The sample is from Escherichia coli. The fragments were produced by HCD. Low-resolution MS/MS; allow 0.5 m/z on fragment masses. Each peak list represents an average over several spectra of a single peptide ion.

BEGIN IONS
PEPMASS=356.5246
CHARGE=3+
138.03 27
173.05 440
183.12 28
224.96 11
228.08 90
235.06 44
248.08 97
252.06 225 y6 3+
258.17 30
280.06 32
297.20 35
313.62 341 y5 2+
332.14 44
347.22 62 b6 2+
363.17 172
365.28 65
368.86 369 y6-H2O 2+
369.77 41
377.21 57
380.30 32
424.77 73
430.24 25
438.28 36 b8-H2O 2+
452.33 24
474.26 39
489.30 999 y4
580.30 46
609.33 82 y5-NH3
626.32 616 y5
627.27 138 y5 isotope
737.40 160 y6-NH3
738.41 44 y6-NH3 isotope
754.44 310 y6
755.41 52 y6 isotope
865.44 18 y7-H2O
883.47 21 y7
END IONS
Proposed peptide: IAEQHNISR
Reliability: firm, 99%
Mods: none
Elemental formula: C44H74N16O15
Monoisotopic mass: 1066.5520 Da
Intensity explained: 71%
Taxon: Escherichia coli
Order not shown by the fragments: I1-A2, I7-R9